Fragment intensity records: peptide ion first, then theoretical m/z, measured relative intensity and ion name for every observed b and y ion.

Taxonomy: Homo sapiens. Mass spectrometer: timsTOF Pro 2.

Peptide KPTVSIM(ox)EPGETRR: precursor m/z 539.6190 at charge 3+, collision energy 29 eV
358.196	82	y6²⁺
432.268	90	y3
596.293	62	y10²⁺
626.387	36	b6
645.827	83	y11²⁺
696.351	56	y12²⁺
744.877	100	y13²⁺

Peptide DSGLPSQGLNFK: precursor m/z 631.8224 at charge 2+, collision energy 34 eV
260.088	60	b3
294.181	71	y2
373.172	96	b4
408.224	29	y3
578.330	56	y5
706.388	58	y6
793.420	76	y7
890.473	100	y8
1003.557	94	y9
1060.579	64	y10
1116.532	60	b11

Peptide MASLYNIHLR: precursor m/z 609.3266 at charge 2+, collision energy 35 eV
290.117	100	b3
425.262	70	y3
538.346	62	y4
652.389	75	y5
815.452	56	y6
928.536	60	y7
1015.568	41	y8

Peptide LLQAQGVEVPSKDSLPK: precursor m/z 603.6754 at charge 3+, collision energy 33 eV
426.271	44	b4
436.248	45	y8²⁺
444.282	42	y4
485.782	46	y9²⁺
550.303	24	y10²⁺
559.309	19	y5
599.838	40	y11²⁺
611.351	20	b6
628.348	54	y12²⁺
687.404	54	y6
692.378	65	y13²⁺
727.896	29	y14²⁺
774.436	53	y7
783.430	55	b15²⁺
791.925	30	y15²⁺
839.462	33	b8
871.488	100	y8
970.557	32	y9
1255.689	32	y12
1383.748	30	y13

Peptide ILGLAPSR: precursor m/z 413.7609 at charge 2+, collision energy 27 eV
227.175	10	b2
284.197	20	b3
359.204	28	y3
430.241	47	y4
543.325	13	y5
600.346	100	y6
713.430	45	y7

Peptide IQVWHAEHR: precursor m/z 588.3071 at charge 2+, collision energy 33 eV
242.150	44	b2
312.178	88	y2
341.218	38	b3
441.220	25	y3
512.258	75	y4
649.316	100	y5
835.396	55	y6
864.436	56	b7
934.464	55	y7
1001.495	23	b8
1062.523	25	y8

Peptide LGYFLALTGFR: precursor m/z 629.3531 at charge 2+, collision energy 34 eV
322.187	30	y2
334.176	55	b3
379.209	23	y3
480.257	34	y4
593.341	88	y5
594.329	45	b5
664.378	100	y6
665.366	21	b6
777.462	72	y7
778.450	48	b7
924.530	50	y8
1087.594	46	y9
1144.615	28	y10

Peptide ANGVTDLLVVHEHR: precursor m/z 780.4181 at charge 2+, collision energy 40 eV
578.279	70	y4
671.336	100	b7
889.500	64	y7
1117.611	28	y9
1218.659	87	y10
1317.727	58	y11

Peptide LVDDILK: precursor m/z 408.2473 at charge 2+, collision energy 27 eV
260.197	27	y2
328.187	47	b3
443.214	30	b4
556.298	49	b5
603.335	80	y5
702.403	100	y6

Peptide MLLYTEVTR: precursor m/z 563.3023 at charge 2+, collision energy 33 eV
245.132	16	b2
276.167	7	y2
358.216	10	b3
375.235	12	y3
504.278	19	y4
605.325	34	y5
622.327	13	b5
751.370	8	b6
768.389	100	y6
881.473	46	y7
994.557	6	y8

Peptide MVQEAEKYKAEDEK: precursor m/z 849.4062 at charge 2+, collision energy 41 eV
488.217	86	b4
520.225	100	y4
591.262	62	y5
719.357	74	y6
979.455	70	b8
1107.550	86	b9
1178.587	75	b10
1307.630	34	b11
1339.638	63	y11

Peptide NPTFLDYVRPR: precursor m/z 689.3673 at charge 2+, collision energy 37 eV
688.330	36	b6
690.405	100	y5
805.432	60	y6
1065.584	53	y8
1166.632	46	y9

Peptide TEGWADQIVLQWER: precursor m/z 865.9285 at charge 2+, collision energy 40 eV
288.119	86	b3
474.198	42	b4
490.241	48	y3
545.235	45	b5
618.299	100	y4
660.262	26	b6
731.383	47	y5
830.452	79	y6
943.536	67	y7
1000.473	70	b9
1071.595	56	y8
1113.557	6	b10
1257.659	80	y10